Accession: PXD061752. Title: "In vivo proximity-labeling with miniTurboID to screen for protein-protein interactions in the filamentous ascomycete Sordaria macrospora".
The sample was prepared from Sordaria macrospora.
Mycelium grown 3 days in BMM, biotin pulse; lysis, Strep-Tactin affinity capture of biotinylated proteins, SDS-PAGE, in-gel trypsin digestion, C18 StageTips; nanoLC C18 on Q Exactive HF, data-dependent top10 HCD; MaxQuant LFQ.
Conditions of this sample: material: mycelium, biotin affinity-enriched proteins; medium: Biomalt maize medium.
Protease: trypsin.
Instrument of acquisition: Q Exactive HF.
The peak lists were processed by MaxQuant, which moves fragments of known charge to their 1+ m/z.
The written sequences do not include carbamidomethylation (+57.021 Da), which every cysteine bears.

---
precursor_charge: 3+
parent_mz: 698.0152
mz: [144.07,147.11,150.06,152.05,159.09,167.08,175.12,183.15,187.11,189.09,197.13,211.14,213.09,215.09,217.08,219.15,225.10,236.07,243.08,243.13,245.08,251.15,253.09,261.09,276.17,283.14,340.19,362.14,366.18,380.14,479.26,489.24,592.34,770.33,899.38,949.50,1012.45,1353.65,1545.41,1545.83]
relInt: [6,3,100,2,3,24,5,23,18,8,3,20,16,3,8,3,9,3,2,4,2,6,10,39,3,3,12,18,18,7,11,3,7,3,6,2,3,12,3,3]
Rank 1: DTYFKDEILLDHLPLEM (99%)
Modified residues: none | Precursor error: +0.2 ppm | Taxon: Sordaria macrospora | Observed mass: 2091.024 Da | Specificity: one end was not made by the enzyme
Interpreted peaks: 150.06: y1; 183.15: int. LP-CO; 189.09: a2; 211.14: int. LP; 217.08: b2; 225.10: int. DH-CO; 243.13: int. EI; 245.08: int. DE; 251.15: int. HL; 253.09: int. DH; 261.09: y2-H2O; 276.17: int. FK; 340.19: int. PLE; 362.14: b3-H2O; 366.18: int. LDH; 380.14: b3; 479.26: int. LLDH; 489.24: y4; 770.33: b6; 899.38: b7; 949.50: y8-H2O; 1012.45: b8; 1353.65: b11